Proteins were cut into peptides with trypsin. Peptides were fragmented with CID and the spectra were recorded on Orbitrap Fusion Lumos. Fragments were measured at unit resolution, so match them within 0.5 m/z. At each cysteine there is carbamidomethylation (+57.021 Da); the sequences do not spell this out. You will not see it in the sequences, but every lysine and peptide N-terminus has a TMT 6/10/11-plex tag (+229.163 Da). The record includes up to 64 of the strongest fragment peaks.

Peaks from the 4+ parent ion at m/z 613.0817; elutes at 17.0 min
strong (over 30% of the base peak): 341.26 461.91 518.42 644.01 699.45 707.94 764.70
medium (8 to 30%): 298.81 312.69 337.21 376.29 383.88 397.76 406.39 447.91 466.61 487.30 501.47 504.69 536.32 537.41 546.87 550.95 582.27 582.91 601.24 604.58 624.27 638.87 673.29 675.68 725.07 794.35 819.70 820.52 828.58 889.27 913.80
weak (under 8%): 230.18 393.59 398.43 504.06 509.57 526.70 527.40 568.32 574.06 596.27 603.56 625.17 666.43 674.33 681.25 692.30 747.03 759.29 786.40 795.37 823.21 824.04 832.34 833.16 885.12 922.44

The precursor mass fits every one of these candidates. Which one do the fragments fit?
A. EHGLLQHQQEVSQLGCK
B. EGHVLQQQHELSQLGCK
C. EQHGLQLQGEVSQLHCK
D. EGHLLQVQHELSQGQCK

C fits best.

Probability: 99%
Matched peaks: 644.01 -> y9++, 461.91 -> b6++, 764.70 -> y11++, 341.26 -> b4++, 518.42 -> b7++, 707.94 -> y10++, 582.27 -> b8++, 536.32 -> y2, 397.76 -> b5++, 828.58 -> y12++, 550.95 -> y7++, 624.27 -> b3, 675.68 -> b10++, 673.29 -> y3, 501.47 -> y6++, 312.69 -> b3++, 725.07 -> b11++, 913.80 -> y14++, 487.30 -> b2, 889.27 -> b14++, 638.87 -> b15+++, 794.35 -> b5, 376.29 -> y1, 537.41 -> y2 13C, 337.21 -> y3++, 625.17 -> b3 13C, 832.34 -> b13++, 674.33 -> y3 13C, 596.27 -> a3, 885.12 -> y13++, 681.25 -> b4, 795.37 -> b5 13C, 922.44 -> b6, 786.40 -> y4